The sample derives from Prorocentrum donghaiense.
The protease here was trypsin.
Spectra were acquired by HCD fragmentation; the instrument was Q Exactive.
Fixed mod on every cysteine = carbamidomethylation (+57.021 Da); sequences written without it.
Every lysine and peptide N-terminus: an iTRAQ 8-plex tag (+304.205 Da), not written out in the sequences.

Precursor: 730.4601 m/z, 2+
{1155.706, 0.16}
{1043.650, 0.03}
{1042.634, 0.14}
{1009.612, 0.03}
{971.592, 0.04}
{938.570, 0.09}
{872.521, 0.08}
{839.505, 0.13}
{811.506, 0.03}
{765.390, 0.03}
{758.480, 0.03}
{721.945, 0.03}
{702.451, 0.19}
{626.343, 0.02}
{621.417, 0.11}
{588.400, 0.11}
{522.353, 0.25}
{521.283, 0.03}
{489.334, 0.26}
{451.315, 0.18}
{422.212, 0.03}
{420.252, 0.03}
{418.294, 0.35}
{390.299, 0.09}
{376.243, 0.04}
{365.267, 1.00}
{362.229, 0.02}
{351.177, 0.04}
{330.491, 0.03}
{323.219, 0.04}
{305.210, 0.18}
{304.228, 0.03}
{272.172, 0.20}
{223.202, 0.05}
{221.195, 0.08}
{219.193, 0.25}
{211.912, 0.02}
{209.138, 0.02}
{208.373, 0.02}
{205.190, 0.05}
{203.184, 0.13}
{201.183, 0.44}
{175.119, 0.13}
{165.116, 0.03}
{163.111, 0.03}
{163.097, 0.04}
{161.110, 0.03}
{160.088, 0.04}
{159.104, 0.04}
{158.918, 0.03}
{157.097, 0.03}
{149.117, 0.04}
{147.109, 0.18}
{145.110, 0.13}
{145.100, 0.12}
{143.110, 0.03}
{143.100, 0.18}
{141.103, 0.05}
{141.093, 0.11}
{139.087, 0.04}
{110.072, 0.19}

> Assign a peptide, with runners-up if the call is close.
#1 IAVNHVAK, near certain, 99%

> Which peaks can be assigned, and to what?
418.294 b1+, 489.334 b2+, 522.353 y2+, 110.072 immonium H, 702.451 b4+, 305.210 tag ion, 451.315 y1+, 1042.634 y7+, 839.505 b5+, 621.417 y3+, 588.400 b3+, 938.570 b6+, 390.299 a1+, 872.521 y5+, 351.177 internal-VNH, 971.592 y6+, 420.252 b5++, 422.212 internal-AVNH, 758.480 y4+, 1009.612 b7+, 721.945 precursor-NH3++, 811.506 a5+

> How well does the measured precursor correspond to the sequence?
-5.2 ppm, based on a calculated m/z of 730.4639.